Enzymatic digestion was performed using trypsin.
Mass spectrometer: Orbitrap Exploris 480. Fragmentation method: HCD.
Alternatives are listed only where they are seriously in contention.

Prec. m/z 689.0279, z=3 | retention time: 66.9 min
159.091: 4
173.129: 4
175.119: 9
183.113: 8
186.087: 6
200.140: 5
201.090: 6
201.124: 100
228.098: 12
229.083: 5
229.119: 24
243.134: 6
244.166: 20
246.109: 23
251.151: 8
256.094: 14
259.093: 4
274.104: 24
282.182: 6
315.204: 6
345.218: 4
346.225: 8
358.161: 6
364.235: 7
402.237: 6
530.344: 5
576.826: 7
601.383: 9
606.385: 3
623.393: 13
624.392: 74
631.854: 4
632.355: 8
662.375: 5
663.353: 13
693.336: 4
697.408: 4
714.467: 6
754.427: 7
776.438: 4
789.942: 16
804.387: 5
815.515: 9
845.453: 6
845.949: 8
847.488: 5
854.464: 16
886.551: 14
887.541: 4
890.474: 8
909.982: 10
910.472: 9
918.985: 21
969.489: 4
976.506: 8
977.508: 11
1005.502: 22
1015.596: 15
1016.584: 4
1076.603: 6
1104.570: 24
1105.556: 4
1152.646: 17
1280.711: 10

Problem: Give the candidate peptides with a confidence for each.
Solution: DLEEANIQHEATLANLRK (confidence 0.99)

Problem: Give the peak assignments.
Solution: 530.344 is y4, 601.383 is y5, 714.467 is y6, 815.515 is y7, 886.551 is y8, 1015.596 is y9, 1152.646 is y10, 576.826 is y10^2, 1280.711 is y11, 697.408 is y12^2, 754.427 is y13^2, 789.942 is y14^2, 854.464 is y15^2, 918.985 is y16^2, 229.119 is b2, 358.161 is b3, 200.140 is y3-NH3^2, 631.854 is y11-H2O^2, 632.355 is y11-NH3^2, 845.453 is y15-H2O^2, 845.949 is y15-NH3^2, 909.982 is y16-H2O^2, 910.472 is y16-NH3^2, 201.124 is a2, 186.087 is int(AN), 201.090 is int(EA), 243.134 is int(LE), 259.093 is int(EE)

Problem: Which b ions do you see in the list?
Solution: b2 and b3.

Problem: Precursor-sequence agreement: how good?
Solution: The mass error is +0.9 ppm, as the calculated m/z is 689.0273.